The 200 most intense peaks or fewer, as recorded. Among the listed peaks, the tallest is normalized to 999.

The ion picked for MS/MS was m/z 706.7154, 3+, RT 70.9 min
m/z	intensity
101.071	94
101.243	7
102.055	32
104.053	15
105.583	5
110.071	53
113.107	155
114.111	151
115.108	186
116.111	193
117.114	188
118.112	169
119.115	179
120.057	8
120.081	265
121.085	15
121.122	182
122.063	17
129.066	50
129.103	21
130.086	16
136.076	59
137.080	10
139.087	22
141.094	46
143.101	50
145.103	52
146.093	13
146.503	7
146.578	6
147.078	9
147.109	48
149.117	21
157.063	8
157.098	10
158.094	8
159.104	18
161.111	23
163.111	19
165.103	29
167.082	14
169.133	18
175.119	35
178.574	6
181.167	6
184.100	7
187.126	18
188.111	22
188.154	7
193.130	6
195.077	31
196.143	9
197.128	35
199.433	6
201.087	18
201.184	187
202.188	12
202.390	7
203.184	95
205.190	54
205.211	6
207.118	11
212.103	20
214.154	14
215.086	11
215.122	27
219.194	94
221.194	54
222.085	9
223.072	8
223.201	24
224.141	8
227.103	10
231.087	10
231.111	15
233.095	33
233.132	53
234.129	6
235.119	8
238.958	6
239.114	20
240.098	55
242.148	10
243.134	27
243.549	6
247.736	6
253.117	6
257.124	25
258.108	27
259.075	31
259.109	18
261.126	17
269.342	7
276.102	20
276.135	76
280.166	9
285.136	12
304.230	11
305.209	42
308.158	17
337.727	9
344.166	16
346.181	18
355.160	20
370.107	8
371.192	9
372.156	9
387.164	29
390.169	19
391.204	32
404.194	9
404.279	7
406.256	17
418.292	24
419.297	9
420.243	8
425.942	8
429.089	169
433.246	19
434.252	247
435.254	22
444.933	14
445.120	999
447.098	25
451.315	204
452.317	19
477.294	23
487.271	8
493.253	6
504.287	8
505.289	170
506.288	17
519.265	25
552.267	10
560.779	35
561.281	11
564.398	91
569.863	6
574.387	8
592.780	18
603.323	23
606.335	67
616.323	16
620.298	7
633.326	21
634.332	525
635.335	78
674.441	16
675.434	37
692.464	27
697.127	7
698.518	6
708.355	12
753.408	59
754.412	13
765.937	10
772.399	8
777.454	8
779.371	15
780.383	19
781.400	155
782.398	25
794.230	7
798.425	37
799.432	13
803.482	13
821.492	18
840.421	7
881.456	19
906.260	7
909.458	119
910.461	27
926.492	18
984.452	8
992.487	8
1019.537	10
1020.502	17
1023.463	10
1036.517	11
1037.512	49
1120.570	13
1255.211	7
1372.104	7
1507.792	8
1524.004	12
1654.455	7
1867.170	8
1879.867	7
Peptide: (itraq8)-EAEFQQM(ox)LEQLK(itraq8)
Certainty: 0.99
Close rivals: none close
Molecular formula: C79[13C]14H152N22[15N]2O29S
Calculated mass: 2117.1288 Da
Precursor error: -2.1 ppm
Matched intensity: 47%
Backbone bonds with an ion: 10 of 11
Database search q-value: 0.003
Peak assignments: 101.071: immonium Q | 102.055: immonium E | 104.053: immonium M | 113.107: tag reporter | 114.111: tag reporter | 115.108: tag reporter | 116.111: tag reporter | 117.114: tag reporter | 118.112: tag reporter | 119.115: tag reporter | 121.122: tag reporter | 305.209: tag ion | 371.192: int LEQ | 372.156: int M(ox)LE-H2O | 390.169: int M(ox)LE | 404.194: int FQQ | 406.256: a1 | 434.252: b1 | 435.254: b1 M+1 | 451.315: y1 | 452.317: y1 M+1 | 477.294: a2 | 505.289: b2 | 506.288: b2 M+1 | 564.398: y2 | 606.335: a3 | 616.323: b3-H2O | 634.332: b3 | 635.335: b3 M+1 | 674.441: y3-H2O | 675.434: y3-NH3 | 692.464: y3 | 753.408: a4 | 754.412: a4 M+1 | 781.400: b4 | 782.398: b4 M+1 | 798.425: y10-H2O++ | 803.482: y4-H2O | 821.492: y4 | 881.456: a5 | 909.458: b5 | 910.461: b5 M+1 | 1037.512: b6

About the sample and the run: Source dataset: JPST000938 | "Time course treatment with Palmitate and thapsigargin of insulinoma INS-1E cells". Origin (species): Rattus rattus. The sample: material: INS-1E insulinoma cells; strain: INS-1E. The sample was digested using trypsin. Instrument: LTQ Orbitrap Velos, HCD.